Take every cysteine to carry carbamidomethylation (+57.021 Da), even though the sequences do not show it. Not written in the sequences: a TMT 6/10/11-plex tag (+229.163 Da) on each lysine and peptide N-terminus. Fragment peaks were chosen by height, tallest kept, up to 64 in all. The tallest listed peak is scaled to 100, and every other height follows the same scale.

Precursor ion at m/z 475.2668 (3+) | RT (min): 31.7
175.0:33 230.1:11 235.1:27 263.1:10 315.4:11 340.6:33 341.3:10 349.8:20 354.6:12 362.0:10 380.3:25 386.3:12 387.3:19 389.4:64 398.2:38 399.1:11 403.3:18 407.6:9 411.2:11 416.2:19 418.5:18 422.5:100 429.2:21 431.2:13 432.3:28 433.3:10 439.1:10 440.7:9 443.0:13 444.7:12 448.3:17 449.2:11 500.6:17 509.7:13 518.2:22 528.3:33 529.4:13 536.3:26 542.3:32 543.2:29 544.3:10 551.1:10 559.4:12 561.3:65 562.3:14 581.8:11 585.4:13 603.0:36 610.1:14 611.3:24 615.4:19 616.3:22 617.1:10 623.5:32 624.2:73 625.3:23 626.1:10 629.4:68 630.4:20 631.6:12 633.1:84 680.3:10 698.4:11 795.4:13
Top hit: AGAVTPHTAVDR
Est. probability: 99%
Mods: only the fixed ones
Calculated mass: 1422.7782 Da
Error: +0.2 ppm
Share of listed intensity explained: 32%
Bond coverage: 7 of 11
Species: Pelagomonas calceolata
Observed mass: 1422.779 Da
Order taken from the database: A1-A3, T8-A9, V10-D11
Fragment annotation: {"175.0": "y(1)", "349.8": "y(6)++", "389.4": "y(3) or y(7)-H2O++", "398.2": "y(7)++", "429.2": "b(3)", "432.3": "b(7)++", "518.2": "b(9)++", "528.3": "b(4)", "529.4": "b(4) iso1", "561.3": "y(5)", "611.3": "b(5)-H2O", "629.4": "b(5)", "630.4": "b(5) iso1", "698.4": "y(6)", "795.4": "y(7)"}

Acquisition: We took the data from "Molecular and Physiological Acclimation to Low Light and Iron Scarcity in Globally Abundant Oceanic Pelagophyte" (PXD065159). Organism(s): Pelagomonas calceolata. Sample details: strain: CCMP1756; material: cells; medium: Aquil synthetic seawater; mixed conditions: iron replete, deplete and resupply at high and low light, day and night, plus pooled reference; fraction: 4. enzyme=trypsin. Note that the data were acquired on LTQ Orbitrap Velos with CID fragmentation. The fragment scans are low resolution (about ±0.5 m/z).